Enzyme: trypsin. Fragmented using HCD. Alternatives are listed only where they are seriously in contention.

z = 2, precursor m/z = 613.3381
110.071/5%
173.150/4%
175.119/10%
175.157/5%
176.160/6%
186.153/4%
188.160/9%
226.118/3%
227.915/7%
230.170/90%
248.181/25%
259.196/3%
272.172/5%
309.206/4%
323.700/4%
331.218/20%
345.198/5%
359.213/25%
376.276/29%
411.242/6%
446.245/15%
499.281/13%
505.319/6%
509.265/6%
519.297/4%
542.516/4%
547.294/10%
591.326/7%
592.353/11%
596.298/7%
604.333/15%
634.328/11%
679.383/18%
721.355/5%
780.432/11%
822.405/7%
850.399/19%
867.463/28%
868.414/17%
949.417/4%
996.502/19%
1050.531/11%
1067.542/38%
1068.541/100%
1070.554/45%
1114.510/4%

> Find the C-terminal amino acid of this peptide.
It is lysine (K).

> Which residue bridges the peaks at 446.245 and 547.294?
The spacing comes out at 101.049. That corresponds to threonine (T), residue mass 101.048.

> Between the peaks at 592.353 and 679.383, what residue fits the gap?
The spacing of 87.030 matches serine (S), whose residue mass is 87.032.

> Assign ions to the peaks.
376.276: y1+ +K[TMT6plex] | 505.319: y2+ +E | 592.353: y3+ +S | 679.383: y4+ +S | 780.432: y5+ +T | 867.463: y6+ +S | 359.213: b1+ +[TMT6plex]-E | 446.245: b2+ +S | 547.294: b3+ +T | 634.328: b4+ +S | 721.355: b5+ +S | 850.399: b6+ +E | 331.218: a1+ | 519.297: a3+ | 822.405: a6+ | 604.333: prec-H2O++ | 230.170: tag ion

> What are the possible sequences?
[TMT6plex]-ESTSSEK[TMT6plex], 95%

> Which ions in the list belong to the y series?
y1, y2, y3, y4, y5 and y6.

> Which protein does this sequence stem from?
Syntaxin-18 (STX18, Q9P2W9), residues 179 to 185.